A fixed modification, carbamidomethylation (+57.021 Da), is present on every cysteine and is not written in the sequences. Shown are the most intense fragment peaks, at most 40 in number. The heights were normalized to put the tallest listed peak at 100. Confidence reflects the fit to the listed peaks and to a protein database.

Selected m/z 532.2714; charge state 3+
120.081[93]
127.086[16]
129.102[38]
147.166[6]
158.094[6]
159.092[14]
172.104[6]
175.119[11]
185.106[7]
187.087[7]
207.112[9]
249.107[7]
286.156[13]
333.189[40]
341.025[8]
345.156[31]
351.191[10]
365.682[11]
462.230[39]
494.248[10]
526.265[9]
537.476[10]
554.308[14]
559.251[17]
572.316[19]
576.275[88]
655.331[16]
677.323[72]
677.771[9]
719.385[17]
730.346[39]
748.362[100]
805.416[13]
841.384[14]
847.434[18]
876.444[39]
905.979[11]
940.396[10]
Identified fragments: 120.081 imm F; 158.094 y1-NH3; 159.092 imm W; 175.119 y1; 286.156 int VW; 333.189 y3; 345.156 int WAS; 351.191 b6-H2O(2+); 365.682 y7-H2O(2+); 462.230 y4; 526.265 p-H2O(3+); 554.308 b5-H2O; 559.251 y5-NH3; 572.316 b5; 576.275 y5; 677.323 y6; 719.385 b6; 730.346 y7-H2O; 748.362 y7; 847.434 b7
Assignment: KVWASFQATNEGTR
ID confidence: confident, 99%
Could also be: none found
PTMs: none
From protein: Carbonic anhydrase 5A, mitochondrial (CA5A, P35218)
Residues: 291-304

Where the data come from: The sample derives from Homo sapiens. Digestion protease: trypsin. Frag. method: HCD.